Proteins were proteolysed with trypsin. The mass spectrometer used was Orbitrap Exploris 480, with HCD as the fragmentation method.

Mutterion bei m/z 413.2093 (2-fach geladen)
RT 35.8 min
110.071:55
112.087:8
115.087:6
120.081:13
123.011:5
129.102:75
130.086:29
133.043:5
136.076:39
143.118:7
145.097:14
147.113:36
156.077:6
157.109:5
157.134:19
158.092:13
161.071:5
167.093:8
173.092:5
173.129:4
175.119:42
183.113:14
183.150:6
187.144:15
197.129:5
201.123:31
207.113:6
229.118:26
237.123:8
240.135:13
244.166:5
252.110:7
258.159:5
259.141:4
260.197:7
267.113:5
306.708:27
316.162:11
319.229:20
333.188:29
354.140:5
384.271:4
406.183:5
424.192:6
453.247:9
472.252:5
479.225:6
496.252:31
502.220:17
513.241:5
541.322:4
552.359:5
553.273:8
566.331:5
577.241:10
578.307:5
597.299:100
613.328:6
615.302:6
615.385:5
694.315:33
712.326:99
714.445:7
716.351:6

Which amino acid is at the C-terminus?
Arginine (R)

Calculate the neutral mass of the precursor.
Subtract 1.00728 from the m/z and multiply the result by 2: 824.404 Da.

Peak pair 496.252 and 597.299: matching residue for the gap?
The residue matching the gap of 101.047 is threonine (T), residue mass 101.048.

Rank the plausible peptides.
  IDTYGTR (confident, 99%)

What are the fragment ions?
175.119 → y1
333.188 → y3
496.252 → y4
597.299 → y5
712.326 → y6
229.118 → b2
157.109 → y1-H2O
158.092 → y1-NH3
258.159 → y2-H2O
259.141 → y2-NH3
316.162 → y3-NH3
479.225 → y4-NH3
694.315 → y6-H2O
201.123 → a2
112.087 → immonium R-NH3
136.076 → immonium Y

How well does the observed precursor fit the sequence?
The calculated m/z equals 413.2087; accordingly, the error equals +1.5 ppm.

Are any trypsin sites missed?
Zero.

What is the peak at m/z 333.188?
The peak at m/z 333.188 is the ion y3, which here means the last 3 residues (GTR), charge 1+.

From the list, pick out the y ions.
y1, y3, y4, y5 and y6.